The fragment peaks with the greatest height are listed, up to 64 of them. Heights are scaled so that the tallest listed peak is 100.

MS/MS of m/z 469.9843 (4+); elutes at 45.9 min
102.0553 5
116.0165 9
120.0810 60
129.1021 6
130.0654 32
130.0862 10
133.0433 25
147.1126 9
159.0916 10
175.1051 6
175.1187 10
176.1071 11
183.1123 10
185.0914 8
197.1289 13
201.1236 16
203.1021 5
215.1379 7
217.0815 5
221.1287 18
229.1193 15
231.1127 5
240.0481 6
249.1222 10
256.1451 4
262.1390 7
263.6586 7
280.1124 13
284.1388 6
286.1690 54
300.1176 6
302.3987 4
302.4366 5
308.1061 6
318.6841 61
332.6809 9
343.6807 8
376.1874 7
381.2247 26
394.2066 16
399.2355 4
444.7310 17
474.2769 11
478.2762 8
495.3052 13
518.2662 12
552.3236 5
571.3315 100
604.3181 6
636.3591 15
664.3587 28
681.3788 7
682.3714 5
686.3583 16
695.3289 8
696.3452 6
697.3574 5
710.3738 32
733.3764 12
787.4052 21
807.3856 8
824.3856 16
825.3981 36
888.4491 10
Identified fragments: a1 (102.0553) | imm. F (120.0810) | imm. C(cam) (133.0433) | imm. W (159.0916) | y1 (175.1187) | internal-TT-H2O (185.0914) | internal-TT (203.1021) | a2 (215.1379) | internal-TD (217.0815) | internal-FT-CO (221.1287) | internal-FT-H2O (231.1127) | internal-FT (249.1222) | internal-PW-CO (256.1451) | internal-C(cam)F-CO (280.1124) | internal-PW (284.1388) | y4++ (286.1690) | internal-C(cam)F (308.1061) | b5-H2O++ (332.6809) | y5++ (343.6807) | b3-H2O (381.2247) | y6++ (394.2066) | b3 (399.2355) | y7++ (444.7310) | y3 (474.2769) | b4-H2O (478.2762) | y8++ (518.2662) | y4 (571.3315) | b5-H2O (664.3587) | b5 (682.3714) | y5 (686.3583) | y6 (787.4052) | b6-H2O (824.3856) | y7 (888.4491)
Candidate peptides:
1. ELRPWC(cam)FTTDPNK(cam)R (75%)

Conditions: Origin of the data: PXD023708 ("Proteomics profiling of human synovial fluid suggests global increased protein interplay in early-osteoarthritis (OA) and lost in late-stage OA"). The material is from Homo sapiens. Experimental condition: material: synovial fluid; clinical group: knee osteoarthritis. The proteins had been digested by trypsin. The instrument in this experiment was Q Exactive HF-X; ions were fragmented by HCD.